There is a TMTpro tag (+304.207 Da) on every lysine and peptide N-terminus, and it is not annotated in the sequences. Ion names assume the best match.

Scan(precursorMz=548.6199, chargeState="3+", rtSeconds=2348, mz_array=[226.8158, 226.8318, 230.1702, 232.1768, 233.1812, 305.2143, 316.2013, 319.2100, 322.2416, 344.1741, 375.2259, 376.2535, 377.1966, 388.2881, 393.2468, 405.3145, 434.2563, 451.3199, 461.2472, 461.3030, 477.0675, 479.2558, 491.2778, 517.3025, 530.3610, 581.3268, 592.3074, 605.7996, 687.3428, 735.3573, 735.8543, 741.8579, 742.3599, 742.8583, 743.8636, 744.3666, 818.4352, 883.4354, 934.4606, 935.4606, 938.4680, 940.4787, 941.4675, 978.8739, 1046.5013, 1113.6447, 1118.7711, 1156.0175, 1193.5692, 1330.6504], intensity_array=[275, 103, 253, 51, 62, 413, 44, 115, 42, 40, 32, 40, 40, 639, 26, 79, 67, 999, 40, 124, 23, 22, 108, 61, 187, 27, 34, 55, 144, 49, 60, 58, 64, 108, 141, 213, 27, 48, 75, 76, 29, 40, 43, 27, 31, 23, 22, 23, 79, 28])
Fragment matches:
| m/z | ion |
|---|---|
| 305.2143 | cleaved tag |
| 344.1741 | y6²⁺ |
| 434.2563 | b1 |
| 461.2472 | y4 |
| 479.2558 | b5²⁺ |
| 581.3268 | b2 |
| 592.3074 | b7²⁺ |
| 605.7996 | y10²⁺ |
| 687.3428 | y6 |
| 735.3573 | b10²⁺ |
| 735.8543 | b10²⁺ iso1 |
| 883.4354 | y8-NH3 |
| 940.4787 | b5-NH3 |
| 1046.5013 | y9-NH3 |
| 1193.5692 | y10-NH3 |
Assignment: EFYGRPEQASR (good, 90%)
Molecular formula: C66[13C]7H111N19[15N]2O22; Theoretical neutral mass: 1642.8388 Da; Precursor error: -0.6 ppm; Explained intensity: 21%; Cleavages seen: 5 of 10; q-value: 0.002

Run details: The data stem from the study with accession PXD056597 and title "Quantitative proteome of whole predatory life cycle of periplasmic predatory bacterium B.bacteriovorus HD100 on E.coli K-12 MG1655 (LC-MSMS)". Sample origin: Bdellovibrio bacteriovorus HD100. Experimental condition: strain: HD100 and K-12 MG1655; material: cell pellet; genotype: wild type; medium: Ca/HEPES buffer. The enzyme used for digestion was trypsin. Note that the instrument was Orbitrap Fusion Lumos.